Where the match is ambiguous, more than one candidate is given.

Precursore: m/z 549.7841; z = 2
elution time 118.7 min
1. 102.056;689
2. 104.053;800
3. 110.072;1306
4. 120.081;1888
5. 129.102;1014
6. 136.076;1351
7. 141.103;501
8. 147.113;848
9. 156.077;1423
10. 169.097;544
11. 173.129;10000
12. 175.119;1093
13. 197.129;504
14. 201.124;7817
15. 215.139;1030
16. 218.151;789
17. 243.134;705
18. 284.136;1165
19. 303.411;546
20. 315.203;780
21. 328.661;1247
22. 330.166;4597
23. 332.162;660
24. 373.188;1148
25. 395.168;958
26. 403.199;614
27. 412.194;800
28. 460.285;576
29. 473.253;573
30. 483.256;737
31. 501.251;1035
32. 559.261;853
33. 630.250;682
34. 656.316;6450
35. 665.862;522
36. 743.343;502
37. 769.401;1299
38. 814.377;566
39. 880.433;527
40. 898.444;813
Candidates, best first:
- SLELPFQGAH (99%)
Elemental formula: C50H75N13O15; Backbone bonds with an ion: 7 of 9; Source protein: Myelin-associated glycoprotein (MAG, P20916); Location: 498-507; Taxon: Homo sapiens; Specificity: one end was not made by the enzyme
Peak assignments: 102.056 [immonium E] | 110.072 [immonium H] | 120.081 [immonium F] | 156.077 [y1] | 173.129 [a2] | 201.124 [b2] | 215.139 [internal LE-CO] | 243.134 [internal LE] | 284.136 [y3] | 328.661 [y6^2] | 330.166 [b3] | 373.188 [internal PFQ] | 395.168 [y4-NH3] | 412.194 [y4] | 559.261 [y5] | 656.316 [y6] | 769.401 [y7] | 880.433 [y8-H2O] | 898.444 [y8]

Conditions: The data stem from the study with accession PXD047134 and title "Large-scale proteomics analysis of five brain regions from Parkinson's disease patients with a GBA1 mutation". Derived from Homo sapiens. Conditions of this sample: material: brain tissue; clinical group: idiopathic Parkinson's disease. The sample was digested using trypsin. Instrument: Q Exactive HF, HCD.